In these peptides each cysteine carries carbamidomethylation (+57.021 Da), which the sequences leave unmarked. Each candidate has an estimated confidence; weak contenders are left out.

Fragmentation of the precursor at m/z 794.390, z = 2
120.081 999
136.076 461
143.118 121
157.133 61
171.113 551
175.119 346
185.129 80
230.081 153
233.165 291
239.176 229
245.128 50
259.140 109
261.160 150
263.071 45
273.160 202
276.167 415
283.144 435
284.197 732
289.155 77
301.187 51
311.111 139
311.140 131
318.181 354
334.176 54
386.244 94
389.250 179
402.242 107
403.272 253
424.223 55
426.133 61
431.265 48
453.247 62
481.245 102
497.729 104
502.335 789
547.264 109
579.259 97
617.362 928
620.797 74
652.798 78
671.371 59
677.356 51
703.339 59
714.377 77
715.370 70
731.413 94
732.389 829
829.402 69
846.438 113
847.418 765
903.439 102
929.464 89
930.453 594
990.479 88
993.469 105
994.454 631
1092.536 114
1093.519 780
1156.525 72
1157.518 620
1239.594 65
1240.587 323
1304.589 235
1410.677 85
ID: IGLFYM[Oxidation]DN[Deamidated]DLITR [firm]
Modifications: oxidation on M6 and deamidation on N8 | Theoretical neutral mass: 1586.7650 Da | Share of listed intensity explained: 84% | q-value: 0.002 | Protein: 26S proteasome non-ATPase regulatory subunit 6 (PSMD6, Q15008) | Species: Homo sapiens | Residues whose order the peaks leave open: I1-G2
Ions assigned:
imm(F) 120.081
imm(Y) 136.076
a2 143.118
b2 171.113
y1 175.119
internal LF-CO 233.165
y2-NH3 259.140
internal LF 261.160
internal M[Oxidation]D 263.071
y2 276.167
internal FY-CO 283.144
b3 284.197
internal FY 311.140
internal GLF 318.181
y3 389.250
a4 403.272
internal LFY 424.223
internal YM[Oxidation]D 426.133
b4 431.265
internal GLFY 481.245
y8++ 497.729
y4 502.335
y9-CH4SO++ 547.264
y9++ 579.259
y5 617.362
y10-CH4SO++ 620.797
y10++ 652.798
y6-H2O 714.377
y6-NH3 715.370
y6 732.389
y7-H2O 829.402
y7 847.418
y8-CH4SO 930.453
y8 994.454
y9-CH4SO 1093.519
y9 1157.518
y10-CH4SO 1240.587
y10 1304.589

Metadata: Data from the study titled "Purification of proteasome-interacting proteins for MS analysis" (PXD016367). Derived from Homo sapiens. The sample: strain: HCT116; material: cells; genotype: PSMD6-EGFP-3xFLAG knock-in (homozygous); treatment: formaldehyde cross-linking 0.2%; extract: anti-FLAG pull-down, FLAG peptide elution. Proteolysis was carried out with trypsin. Instrument: Q Exactive (fragmentation by HCD).